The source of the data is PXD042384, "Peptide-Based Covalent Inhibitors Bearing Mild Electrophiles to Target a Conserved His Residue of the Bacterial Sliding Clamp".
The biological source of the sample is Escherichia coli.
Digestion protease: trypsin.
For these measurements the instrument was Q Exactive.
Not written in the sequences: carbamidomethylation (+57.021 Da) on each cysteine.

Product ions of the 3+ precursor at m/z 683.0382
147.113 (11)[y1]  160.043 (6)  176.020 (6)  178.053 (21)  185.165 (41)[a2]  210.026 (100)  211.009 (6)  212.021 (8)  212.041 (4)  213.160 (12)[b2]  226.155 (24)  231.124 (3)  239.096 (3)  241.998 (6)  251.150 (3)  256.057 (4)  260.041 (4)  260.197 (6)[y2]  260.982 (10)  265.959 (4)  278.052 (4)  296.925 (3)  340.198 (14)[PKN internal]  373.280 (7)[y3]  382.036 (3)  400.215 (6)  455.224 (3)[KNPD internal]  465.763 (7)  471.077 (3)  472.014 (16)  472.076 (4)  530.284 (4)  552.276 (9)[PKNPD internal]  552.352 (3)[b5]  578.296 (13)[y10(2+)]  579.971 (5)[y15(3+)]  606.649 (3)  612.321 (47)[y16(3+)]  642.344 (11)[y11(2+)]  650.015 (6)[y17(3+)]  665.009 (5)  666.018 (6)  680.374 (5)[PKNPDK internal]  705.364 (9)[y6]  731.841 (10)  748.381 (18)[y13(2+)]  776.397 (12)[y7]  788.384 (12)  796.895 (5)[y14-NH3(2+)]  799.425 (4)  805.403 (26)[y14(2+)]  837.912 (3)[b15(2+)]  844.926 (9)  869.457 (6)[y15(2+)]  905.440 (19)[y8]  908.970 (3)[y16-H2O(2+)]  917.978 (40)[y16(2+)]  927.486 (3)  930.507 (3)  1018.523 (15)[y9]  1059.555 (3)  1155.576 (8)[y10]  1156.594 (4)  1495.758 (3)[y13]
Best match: VLPKNPDKHLEAGCDLLK (confident)
Modifications: only the fixed ones
Precursor error: -0.2 ppm
Bond coverage: 14 of 17
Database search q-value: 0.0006
Protein match: Beta sliding clamp (dnaN, P0A990)
Residues: 247-264
Taxon: Escherichia coli
Order not shown by the fragments: P6-D7, G13-D15